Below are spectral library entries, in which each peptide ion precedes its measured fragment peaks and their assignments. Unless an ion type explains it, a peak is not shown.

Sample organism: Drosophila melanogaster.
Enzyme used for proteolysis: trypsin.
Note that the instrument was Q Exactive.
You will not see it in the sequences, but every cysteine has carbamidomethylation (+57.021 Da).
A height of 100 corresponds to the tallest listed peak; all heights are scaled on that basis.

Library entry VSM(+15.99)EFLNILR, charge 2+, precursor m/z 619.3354
102.06 | 25 (E immonium);
120.08 | 26 (F immonium);
175.12 | 23 (y1);
187.11 | 9 (b2);
235.07 | 16 (internal SM(+15.99));
288.20 | 25 (y2);
364.12 | 13 (internal SM(+15.99)E);
515.33 | 46 (y4);
628.41 | 63 (y5);
775.48 | 95 (y6);
904.52 | 100 (y7);
1051.56 | 34 (y8)
Conf.: secure

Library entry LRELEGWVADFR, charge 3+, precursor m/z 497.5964
102.05 | 3 (E immonium);
120.08 | 14 (F immonium);
158.09 | 3 (y1-NH3);
159.09 | 34 (W immonium);
175.12 | 5 (y1);
305.16 | 3 (y2-NH3);
322.19 | 100 (y2);
437.21 | 6 (y3);
508.25 | 37 (y4);
512.32 | 5 (b4);
607.32 | 26 (y5);
641.36 | 12 (b5);
698.38 | 33 (b6);
856.47 | 34 (a7);
884.46 | 30 (b7)
Conf.: secure

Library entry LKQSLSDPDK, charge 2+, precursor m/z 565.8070
101.07 | 2 (Q immonium);
129.10 | 100 (y1-H2O);
130.09 | 6 (y1-NH3);
147.11 | 12 (y1);
213.09 | 5 (internal DP);
216.10 | 1 (internal QS);
242.19 | 18 (b2);
262.14 | 6 (y2);
341.18 | 3 (y3-H2O);
359.19 | 57 (y3);
370.24 | 8 (b3);
500.75 | 2 (y9-NH3 2+);
509.26 | 2 (y9 2+);
561.25 | 9 (y5);
761.37 | 21 (y7);
772.41 | 10 (b7);
871.41 | 6 (y8-H2O);
872.40 | 31 (y8-NH3);
889.42 | 11 (y8)
Conf.: secure

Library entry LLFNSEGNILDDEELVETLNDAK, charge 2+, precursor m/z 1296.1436
120.08 | 22 (F immonium);
129.10 | 5 (y1-H2O);
199.18 | 19 (a2);
218.15 | 19 (y2);
227.18 | 32 (b2);
262.12 | 18 (internal FN);
333.18 | 7 (y3);
374.24 | 9 (b3);
447.22 | 58 (y4);
488.29 | 6 (b4);
560.30 | 35 (y5);
661.35 | 62 (y6);
687.34 | 9 (b6-NH3);
772.38 | 13 (y7-H2O);
790.39 | 100 (y7);
858.39 | 26 (b8-NH3);
875.42 | 9 (b8);
889.45 | 25 (y8);
971.47 | 37 (b9-NH3);
988.51 | 16 (b9);
1002.54 | 27 (y9);
1131.58 | 9 (y10);
1375.64 | 14 (y12);
1490.70 | 43 (y13);
1603.74 | 41 (y14)
Conf.: secure

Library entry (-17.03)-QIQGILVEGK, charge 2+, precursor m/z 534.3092
129.10 | 30 (y1-H2O);
130.09 | 14 (y1-NH3);
147.11 | 17 (y1);
186.09 | 8 (internal QG);
186.12 | 8 (y2-H2O);
197.13 | 56 (a2);
204.13 | 57 (y2);
225.12 | 24 (b2);
284.20 | 15 (internal GIL);
315.17 | 50 (y3-H2O);
333.18 | 51 (y3);
353.18 | 78 (b3);
410.20 | 99 (b4);
432.25 | 52 (y4);
523.29 | 18 (b5);
545.33 | 100 (y5);
715.44 | 61 (y7);
825.49 | 29 (y8-H2O)
Conf.: secure

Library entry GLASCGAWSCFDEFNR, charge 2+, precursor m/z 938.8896
120.08 | 11 (F immonium);
143.12 | 17 (a2);
171.11 | 23 (b2);
175.12 | 16 (y1);
242.15 | 12 (b3);
289.10 | 11 (internal CGA);
289.16 | 11 (y2);
305.09 | 8 (internal SCG);
329.18 | 7 (b4);
376.13 | 8 (internal ASCG);
436.23 | 9 (y3);
528.22 | 7 (b6-H2O);
565.28 | 16 (y4);
599.26 | 10 (b7-H2O);
617.27 | 11 (b7);
680.30 | 22 (y5);
827.36 | 17 (y6);
987.40 | 19 (y7);
1074.43 | 100 (y8);
1260.51 | 79 (y9);
1331.54 | 21 (y10);
1388.57 | 33 (y11);
1548.57 | 19 (y12)
Conf.: secure